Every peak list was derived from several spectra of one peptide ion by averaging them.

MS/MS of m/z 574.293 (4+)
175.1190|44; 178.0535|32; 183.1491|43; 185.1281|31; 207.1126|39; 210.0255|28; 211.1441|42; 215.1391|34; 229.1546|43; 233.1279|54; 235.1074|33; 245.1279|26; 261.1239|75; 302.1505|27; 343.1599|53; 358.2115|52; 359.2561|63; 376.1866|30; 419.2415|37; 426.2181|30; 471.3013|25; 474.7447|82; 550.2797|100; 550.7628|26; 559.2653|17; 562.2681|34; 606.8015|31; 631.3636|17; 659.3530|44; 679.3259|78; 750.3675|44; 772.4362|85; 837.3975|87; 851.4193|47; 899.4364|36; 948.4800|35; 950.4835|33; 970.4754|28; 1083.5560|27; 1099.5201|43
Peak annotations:
| m/z | ion |
|---|---|
| 175.1190 | y1 |
| 419.2415 | y3 |
| 550.2797 | y4 |
| 679.3259 | y5 |
| 750.3675 | y6 |
| 837.3975 | y7 |
| 950.4835 | y8 |
| 235.1074 | b2 |
| 550.7628 | b11-H2O²⁺ |
| 207.1126 | a2 |
Rank 1: YAGQDKVN(+0.98)PGSIILSAEMMLR 85%; else YAGQ(+0.98)DKVNPGSIILSAEMMLR 5%
Molecular formula: C99H164N26O32S2; Matched intensity: 30%; Cleavages seen: 8 of 20; Organism: Escherichia coli

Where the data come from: Organism of origin: Escherichia coli. The spectra were recorded with HCD fragmentation.